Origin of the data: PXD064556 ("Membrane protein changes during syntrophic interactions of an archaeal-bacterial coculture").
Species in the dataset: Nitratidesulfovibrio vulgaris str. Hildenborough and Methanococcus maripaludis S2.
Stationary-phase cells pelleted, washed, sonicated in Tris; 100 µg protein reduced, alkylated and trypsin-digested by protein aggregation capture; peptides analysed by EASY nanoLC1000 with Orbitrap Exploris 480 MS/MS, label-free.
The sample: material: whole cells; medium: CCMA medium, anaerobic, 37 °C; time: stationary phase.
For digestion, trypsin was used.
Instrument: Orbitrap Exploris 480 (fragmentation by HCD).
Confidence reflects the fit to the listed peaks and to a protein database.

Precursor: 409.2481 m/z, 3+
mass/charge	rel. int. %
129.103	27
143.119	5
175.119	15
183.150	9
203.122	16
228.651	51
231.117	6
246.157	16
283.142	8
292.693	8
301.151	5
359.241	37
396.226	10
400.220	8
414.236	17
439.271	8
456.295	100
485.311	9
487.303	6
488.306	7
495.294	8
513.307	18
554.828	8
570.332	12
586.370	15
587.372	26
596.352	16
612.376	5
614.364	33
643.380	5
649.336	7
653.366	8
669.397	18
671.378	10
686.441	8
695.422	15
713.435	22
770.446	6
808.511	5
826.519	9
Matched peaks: y1 = 175.119, y2 = 246.157, y3 = 359.241, y4 = 456.295, y4^2+ = 228.651, y6 = 614.364, y7 = 713.435, y8 = 826.519, b4 = 400.220, b5 = 513.307, b6 = 612.376, b7 = 669.397, b8 = 770.446, y4-NH3 = 439.271, y6-H2O = 596.352, y7-H2O = 695.422, y8-H2O = 808.511, y11-H2O^2+ = 554.828, b5-H2O = 495.294, a2 = 129.103, a5 = 485.311, internal GDK = 301.151, internal GDKL = 414.236
Candidate: VGDKLVGTPLAR [secure]
Modifications: none; Molecular formula: C54H96N16O16; Calculated mass: 1224.7190 Da; Intensity explained: 73%; Bonds covered: 8 of 11; Protein's organism: Nitratidesulfovibrio vulgaris